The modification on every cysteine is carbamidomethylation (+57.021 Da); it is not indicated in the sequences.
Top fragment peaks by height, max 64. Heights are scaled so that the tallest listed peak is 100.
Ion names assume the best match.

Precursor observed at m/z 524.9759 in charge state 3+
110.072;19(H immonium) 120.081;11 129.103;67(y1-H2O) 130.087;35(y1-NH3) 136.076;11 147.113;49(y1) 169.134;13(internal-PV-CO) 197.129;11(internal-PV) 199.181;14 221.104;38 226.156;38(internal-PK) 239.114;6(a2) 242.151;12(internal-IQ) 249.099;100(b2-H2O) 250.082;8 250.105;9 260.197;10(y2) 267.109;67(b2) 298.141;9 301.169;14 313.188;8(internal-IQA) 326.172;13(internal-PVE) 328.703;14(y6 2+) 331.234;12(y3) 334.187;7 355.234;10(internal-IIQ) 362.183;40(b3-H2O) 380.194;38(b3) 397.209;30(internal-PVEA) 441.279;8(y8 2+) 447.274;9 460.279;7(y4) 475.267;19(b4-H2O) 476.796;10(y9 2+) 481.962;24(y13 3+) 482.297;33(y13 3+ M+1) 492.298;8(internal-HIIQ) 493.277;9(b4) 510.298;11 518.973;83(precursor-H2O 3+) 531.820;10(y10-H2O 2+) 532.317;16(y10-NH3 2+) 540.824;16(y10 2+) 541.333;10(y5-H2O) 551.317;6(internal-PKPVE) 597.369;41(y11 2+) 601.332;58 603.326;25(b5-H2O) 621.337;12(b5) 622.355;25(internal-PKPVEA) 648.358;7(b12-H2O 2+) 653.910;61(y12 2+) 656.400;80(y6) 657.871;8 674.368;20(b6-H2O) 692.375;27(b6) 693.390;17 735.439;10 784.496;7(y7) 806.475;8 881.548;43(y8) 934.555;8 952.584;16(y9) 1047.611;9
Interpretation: EHIIQAPKPVEAIK
Confidence: very strong
Mass error: +1.5 ppm | Intensity explained: 82% | Bonds covered: 12 of 13 | From protein: Cysteine and histidine-rich domain-containing protein 1 (CHORDC1, Q9UHD1) | Protein positions: 94-107 | Organism: Homo sapiens | Precursor neutral mass: 1571.906 Da | Order not fixed by the main ion series: P9-V10

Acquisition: The sample under study is from Homo sapiens. Fragmentation mode: HCD.